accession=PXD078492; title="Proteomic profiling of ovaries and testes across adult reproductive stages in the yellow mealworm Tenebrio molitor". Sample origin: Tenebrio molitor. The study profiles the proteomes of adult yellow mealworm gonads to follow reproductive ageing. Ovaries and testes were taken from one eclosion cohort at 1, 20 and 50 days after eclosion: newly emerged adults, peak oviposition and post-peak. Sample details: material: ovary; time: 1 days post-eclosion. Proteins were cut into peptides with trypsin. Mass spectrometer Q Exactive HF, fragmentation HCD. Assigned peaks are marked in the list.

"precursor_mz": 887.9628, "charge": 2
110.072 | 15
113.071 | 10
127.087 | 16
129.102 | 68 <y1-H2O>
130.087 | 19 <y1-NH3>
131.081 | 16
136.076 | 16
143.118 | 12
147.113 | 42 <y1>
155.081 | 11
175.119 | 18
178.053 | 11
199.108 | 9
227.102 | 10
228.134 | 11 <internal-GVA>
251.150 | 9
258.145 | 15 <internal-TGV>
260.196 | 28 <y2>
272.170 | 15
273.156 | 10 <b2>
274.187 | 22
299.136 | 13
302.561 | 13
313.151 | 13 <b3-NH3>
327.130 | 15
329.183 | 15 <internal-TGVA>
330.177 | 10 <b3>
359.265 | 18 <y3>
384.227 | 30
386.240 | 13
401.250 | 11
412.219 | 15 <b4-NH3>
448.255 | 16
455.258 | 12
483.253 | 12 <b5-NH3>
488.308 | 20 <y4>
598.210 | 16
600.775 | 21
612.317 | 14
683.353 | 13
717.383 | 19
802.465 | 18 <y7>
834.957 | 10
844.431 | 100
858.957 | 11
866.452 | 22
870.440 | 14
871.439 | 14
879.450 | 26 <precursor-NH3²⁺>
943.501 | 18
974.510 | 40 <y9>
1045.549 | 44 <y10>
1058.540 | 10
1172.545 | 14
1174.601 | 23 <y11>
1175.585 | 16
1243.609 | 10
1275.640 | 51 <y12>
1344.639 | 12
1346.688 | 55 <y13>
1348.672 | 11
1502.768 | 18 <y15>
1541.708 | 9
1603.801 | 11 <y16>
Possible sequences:
  [+43.0058]-KTGVATEAGDTNVEVLK (0.90)
Modifications: carbamylation on the N-terminus
Chemical formula: C74H127N21O29
Theoretical neutral mass: 1773.9109 Da
Matched intensity: 47%
Backbone bonds with an ion: 13 of 16
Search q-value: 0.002
Neutral mass: 1773.911 Da